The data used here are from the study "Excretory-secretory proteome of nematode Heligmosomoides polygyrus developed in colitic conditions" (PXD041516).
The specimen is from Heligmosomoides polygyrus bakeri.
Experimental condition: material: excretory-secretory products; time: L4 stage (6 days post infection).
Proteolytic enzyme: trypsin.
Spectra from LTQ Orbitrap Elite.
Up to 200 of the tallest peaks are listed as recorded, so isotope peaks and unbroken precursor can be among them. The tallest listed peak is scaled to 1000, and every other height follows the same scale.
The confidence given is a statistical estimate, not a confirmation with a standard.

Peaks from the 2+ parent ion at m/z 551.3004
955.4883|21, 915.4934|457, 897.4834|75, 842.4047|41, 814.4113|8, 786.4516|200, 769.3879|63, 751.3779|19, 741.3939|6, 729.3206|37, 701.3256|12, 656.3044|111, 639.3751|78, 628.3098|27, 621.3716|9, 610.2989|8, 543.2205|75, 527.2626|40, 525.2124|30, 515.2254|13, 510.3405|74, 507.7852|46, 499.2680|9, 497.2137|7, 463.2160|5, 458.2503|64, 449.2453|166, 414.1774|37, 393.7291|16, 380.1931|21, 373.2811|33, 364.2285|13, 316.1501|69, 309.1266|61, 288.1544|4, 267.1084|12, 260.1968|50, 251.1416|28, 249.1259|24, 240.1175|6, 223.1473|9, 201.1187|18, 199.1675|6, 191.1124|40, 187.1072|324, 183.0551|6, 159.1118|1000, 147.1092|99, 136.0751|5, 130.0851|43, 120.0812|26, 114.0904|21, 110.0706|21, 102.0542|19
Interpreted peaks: 260.1968 is y2, 373.2811 is y3, 510.3405 is y4, 786.4516 is y6, 393.7291 is y6(2+), 915.4934 is y7, 458.2503 is y7(2+), 507.7852 is y8(2+), 187.1072 is b2, 316.1501 is b3, 463.2160 is b4, 729.3206 is b6, 842.4047 is b7, 955.4883 is b8, 130.0851 is y1-NH3, 621.3716 is y5-H2O, 897.4834 is y7-H2O, 449.2453 is y7-H2O(2+), 499.2680 is y8-NH3(2+), 159.1118 is a2, 288.1544 is a3, 701.3256 is a6, 814.4113 is a7, 267.1084 is internal EH, 380.1931 is internal EHI, 414.1774 is internal FEH, 527.2626 is internal FEHI, 543.2205 is internal EFEH, 102.0542 is imm(E), 110.0706 is imm(H), 120.0812 is imm(F)
Candidates:
* SVEFEHIIK: 99%
Modifications: none
Elemental formula: C51H80N12O15
Calculated monoisotopic mass: 1100.5866 Da
Intensity explained: 81%
Bonds covered: 8 of 8
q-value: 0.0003
Source protein: fumarate hydratase (HPBE_LOCUS767, A0A183F3M4)
Taxon: Heligmosomoides polygyrus